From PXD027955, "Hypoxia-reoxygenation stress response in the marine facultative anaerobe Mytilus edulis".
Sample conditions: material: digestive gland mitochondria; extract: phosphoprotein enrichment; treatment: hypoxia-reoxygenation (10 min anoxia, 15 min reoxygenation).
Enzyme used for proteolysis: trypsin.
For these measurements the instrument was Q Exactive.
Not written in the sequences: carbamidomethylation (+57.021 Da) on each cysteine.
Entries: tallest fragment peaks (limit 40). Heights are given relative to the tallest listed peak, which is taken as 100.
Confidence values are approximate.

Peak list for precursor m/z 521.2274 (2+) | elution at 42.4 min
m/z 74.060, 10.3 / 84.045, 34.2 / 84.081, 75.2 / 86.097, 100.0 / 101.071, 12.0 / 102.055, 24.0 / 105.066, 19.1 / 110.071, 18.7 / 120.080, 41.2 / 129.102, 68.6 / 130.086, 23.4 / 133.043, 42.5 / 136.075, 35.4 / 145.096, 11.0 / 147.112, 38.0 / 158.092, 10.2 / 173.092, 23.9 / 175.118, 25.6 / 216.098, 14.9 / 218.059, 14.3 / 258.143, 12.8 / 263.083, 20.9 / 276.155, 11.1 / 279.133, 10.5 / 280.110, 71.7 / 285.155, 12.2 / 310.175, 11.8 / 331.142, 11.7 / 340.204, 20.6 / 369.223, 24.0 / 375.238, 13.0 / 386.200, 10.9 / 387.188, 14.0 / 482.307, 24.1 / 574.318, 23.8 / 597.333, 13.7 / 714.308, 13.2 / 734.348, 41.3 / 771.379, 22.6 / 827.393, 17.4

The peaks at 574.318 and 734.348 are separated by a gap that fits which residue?
Observed 160.030, residue mass 160.031, matched to cysteine (C) with carbamidomethylation.

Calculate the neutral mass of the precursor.
Subtract 1.00728 from the m/z and multiply the result by 2: 1040.440 Da.

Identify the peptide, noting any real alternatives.
CFCGLQEK
Probability correct: 0.99
Other candidates: none

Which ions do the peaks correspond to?
147.112 -> y1; 276.155 -> y2; 574.318 -> y5; 734.348 -> y6; 129.102 -> y1-H2O; 130.086 -> y1-NH3; 258.143 -> y2-H2O; 386.200 -> y3-H2O; 387.188 -> y3-NH3; 133.043 -> a1; 280.110 -> a2; 218.059 -> internal-CG; 331.142 -> internal-CGL; 84.045 -> E-H2O immonium; 84.081 -> K-NH3 immonium; 86.097 -> L/I immonium; 101.071 -> Q immonium; 102.055 -> E immonium; 120.080 -> F immonium

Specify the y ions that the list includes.
y1, y2, y5 and y6.

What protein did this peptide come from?
CNTNAP2 (MEDL_49520, A0A8S3TT67), residues 740 to 747.